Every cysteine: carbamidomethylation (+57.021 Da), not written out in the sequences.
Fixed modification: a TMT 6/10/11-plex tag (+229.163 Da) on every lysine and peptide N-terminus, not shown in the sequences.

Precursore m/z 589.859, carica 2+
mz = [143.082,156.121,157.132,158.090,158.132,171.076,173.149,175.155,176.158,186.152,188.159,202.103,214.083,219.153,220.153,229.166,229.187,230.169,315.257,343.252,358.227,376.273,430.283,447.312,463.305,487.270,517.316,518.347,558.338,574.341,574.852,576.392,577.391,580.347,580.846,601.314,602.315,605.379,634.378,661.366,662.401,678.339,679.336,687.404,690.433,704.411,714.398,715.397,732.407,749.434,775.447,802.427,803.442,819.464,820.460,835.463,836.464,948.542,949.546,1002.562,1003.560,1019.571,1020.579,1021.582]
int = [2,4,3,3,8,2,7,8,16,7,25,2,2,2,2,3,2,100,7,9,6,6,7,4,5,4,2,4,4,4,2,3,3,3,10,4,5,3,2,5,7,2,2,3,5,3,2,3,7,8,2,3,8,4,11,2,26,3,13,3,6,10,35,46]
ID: ISSGSAAK - firm, 99%
Modified residues: only the fixed ones; Calculated monoisotopic mass: 1177.7072 Da; Intensity explained: 44%; Backbone bonds with an ion: 7 of 7; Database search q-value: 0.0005; Protein: Translocon-associated protein subunit beta (HaLaN_02455, A0A699YE40); Residues: 101-108; Residues the ladder does not order: none
Fragment assignments:
230.17 cleaved tag
315.26 a1+
343.25 b1+
376.27 y1+
430.28 b2+
447.31 y2+
517.32 b3+
518.35 y3+
574.34 b4+
580.85 p-H2O++
605.38 y4+
661.37 b5+
662.40 y5+
704.41 a6+
714.40 b6-H2O+
732.41 b6+
749.43 y6+
775.45 a7+
803.44 b7+
836.46 y7+

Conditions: Recorded for this sample: organism: Haematococcus pluvialis; material: extracellular vesicles from culture medium; treatment: high light (350 µmol/m2/s) and sodium acetate (45 mM) stress; extract: exosome protein extraction kit, tryptic peptides; method: TMT labelling, HPLC fractionation, LC-MS/MS. For digestion, trypsin was used.